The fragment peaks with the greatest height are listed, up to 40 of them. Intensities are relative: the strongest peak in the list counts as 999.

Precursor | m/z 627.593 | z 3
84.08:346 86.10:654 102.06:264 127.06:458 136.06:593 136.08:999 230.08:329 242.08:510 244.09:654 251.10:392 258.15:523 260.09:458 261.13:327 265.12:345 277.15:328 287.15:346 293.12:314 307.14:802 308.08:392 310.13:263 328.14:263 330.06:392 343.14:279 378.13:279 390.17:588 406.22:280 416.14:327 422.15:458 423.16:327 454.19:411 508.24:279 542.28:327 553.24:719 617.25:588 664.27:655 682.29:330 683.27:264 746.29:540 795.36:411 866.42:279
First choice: GSDYIGDQDAIEYM[Oxidation]C[Carbamidomethyl]K
How sure: 90%
Other contenders: none
Mods: oxidation on M14 and carbamidomethylation on C15; Molecular formula: C78H117N19O31S2; Theoretical neutral mass: 1879.7604 Da; Explained intensity: 44%; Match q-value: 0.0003; Protein match: Succinate dehydrogenase flavoprotein subunit (sdhA, P0AC43); Protein positions: 75-90; Species: Escherichia coli; Measured neutral mass: 1879.757 Da; Order not shown by the fragments: G1-D3, I5-I11, C15-K16
Fragment annotation:
  84.08 immonium K-17
  86.10 immonium L/I
  136.08 immonium Y
  242.08 b3-18
  260.09 b3
  307.14 y2
  423.16 b4
  454.19 y3
  553.24 IEYM[Oxidation] internal
  617.25 y4
  664.27 y11-18(2+)
  682.29 y5-64
  746.29 y5
  866.42 y7-64

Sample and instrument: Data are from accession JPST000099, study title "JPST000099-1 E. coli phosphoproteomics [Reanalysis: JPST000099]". The sample originates from Escherichia coli. Sample details: extract: phosphopeptide enrichment. The enzyme used for digestion was trypsin. Instrument of acquisition: TripleTOF 5600.